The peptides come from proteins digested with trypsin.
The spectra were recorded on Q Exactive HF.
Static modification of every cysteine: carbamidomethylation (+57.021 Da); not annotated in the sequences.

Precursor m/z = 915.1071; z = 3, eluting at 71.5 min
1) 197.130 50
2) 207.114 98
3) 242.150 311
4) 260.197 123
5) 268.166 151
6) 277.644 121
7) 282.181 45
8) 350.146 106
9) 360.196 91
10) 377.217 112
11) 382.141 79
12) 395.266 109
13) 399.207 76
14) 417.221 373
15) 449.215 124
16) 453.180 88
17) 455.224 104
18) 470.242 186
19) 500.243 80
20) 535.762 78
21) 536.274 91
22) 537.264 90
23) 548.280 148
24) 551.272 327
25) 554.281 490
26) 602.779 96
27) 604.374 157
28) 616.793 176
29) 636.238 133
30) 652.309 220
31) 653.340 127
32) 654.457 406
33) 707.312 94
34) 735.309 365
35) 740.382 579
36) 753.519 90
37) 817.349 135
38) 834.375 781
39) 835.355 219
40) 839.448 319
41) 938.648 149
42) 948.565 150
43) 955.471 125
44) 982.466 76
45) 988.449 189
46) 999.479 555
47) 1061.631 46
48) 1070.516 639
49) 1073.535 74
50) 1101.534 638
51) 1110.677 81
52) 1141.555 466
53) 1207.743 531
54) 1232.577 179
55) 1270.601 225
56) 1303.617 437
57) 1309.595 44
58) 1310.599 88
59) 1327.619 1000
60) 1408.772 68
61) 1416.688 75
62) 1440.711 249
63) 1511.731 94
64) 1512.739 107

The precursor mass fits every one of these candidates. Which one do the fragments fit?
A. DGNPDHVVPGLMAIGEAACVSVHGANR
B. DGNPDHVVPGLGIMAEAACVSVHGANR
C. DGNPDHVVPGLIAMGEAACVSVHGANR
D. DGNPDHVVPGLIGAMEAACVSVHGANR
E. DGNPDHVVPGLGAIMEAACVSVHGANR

Answer: A

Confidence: almost certain, 99%
Peak assignments: {"197.130": "int(VP)", "242.150": "int(AIG)", "268.166": "int(PGL)", "277.644": "y5^2+", "350.146": "int(PDH)", "360.196": "y3", "399.207": "int(PGLM)", "417.221": "y4", "449.215": "int(PDHV)", "470.242": "int(PGLMA)", "500.243": "y9^2+", "535.762": "y10^2+", "548.280": "int(PDHVV)", "551.272": "b11^2+", "554.281": "y5", "616.793": "b12^2+", "636.238": "b6", "652.309": "b13^2+", "653.340": "y6", "707.312": "a7", "735.309": "b7", "740.382": "y7", "817.349": "b8-17", "834.375": "b8", "839.448": "y8", "955.471": "y19^2+", "988.449": "b10", "999.479": "y9", "1070.516": "y10", "1073.535": "a11", "1101.534": "b11", "1141.555": "y11", "1232.577": "b12", "1270.601": "y12", "1303.617": "b13", "1309.595": "y13-18", "1310.599": "y13-17", "1327.619": "y13", "1416.688": "b14", "1440.711": "y14", "1511.731": "y15", "1512.739": "y15 isotope"}